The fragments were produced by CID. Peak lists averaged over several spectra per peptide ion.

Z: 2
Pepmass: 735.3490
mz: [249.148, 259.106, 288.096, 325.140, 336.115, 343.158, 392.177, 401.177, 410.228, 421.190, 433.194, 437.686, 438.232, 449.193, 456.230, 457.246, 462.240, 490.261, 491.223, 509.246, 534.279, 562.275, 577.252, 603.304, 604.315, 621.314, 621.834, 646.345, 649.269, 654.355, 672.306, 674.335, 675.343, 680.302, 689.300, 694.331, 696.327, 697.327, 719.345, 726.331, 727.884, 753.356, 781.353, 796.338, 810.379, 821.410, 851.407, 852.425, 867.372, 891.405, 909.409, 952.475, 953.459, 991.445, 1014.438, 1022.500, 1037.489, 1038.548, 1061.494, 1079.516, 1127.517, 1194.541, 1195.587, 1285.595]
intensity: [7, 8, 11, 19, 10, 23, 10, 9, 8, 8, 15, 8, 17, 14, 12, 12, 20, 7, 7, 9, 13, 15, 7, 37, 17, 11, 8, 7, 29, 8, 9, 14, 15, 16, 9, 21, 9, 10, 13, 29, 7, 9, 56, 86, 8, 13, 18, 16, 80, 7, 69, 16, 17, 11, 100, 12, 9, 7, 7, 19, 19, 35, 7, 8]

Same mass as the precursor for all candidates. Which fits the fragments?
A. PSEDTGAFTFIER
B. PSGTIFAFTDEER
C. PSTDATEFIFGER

Candidate B: PSGTIFAFTDEER. Counting the matched b and y ions gives 1 for A, 13 for B and 3 for C.

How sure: high
Labelled peaks: 433.194 y3 | 649.269 y5 | 796.338 y6 | 867.372 y7 | 1014.438 y8 | 1127.517 y9 | 1285.595 y11 | 343.158 b4 | 456.230 b5 | 603.304 b6 | 674.335 b7 | 821.410 b8 | 1037.489 b10 | 325.140 b4-H2O | 438.232 b5-H2O | 646.345 a7 | 726.331 precursor-H2O 2+ | 604.315 b6 M+1